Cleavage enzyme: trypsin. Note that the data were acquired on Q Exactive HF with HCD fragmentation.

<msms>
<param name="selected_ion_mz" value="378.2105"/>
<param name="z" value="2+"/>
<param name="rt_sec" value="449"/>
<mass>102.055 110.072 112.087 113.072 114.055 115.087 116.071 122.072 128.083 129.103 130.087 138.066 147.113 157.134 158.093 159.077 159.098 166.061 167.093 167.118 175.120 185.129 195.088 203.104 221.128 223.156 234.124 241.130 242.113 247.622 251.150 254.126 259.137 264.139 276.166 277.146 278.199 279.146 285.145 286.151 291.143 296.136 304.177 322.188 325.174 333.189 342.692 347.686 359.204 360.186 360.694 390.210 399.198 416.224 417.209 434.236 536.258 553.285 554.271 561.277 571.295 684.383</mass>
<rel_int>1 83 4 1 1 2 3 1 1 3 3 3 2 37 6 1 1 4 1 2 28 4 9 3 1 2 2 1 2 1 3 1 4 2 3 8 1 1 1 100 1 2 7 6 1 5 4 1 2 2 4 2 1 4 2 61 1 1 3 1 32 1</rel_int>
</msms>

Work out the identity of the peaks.
175.120 y1 +R, 276.166 y2 +T, 434.236 y4 +GT, 571.295 y5 +H, 286.151 y5^2, 684.383 y6 +I, 342.692 y6^2, 185.129 b2 +AI, 322.188 b3 +H, 158.093 y1-NH3, 259.137 y2-NH3, 359.204 y3-H2O, 360.186 y3-NH3, 416.224 y4-H2O, 417.209 y4-NH3, 553.285 y5-H2O, 554.271 y5-NH3, 277.146 y5-H2O^2, 167.118 b2-H2O, 304.177 b3-H2O, 157.134 a2, 159.077 internal-GT, 167.093 internal-HG-CO, 195.088 internal-HG, 203.104 internal-TT, 223.156 internal-IH-CO, 251.150 internal-IH, 296.136 internal-HGT, 110.072 immonium H, 112.087 immonium R-NH3

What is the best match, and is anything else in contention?
- AIHGTTR (prob. 95%)

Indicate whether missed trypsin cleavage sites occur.
Zero.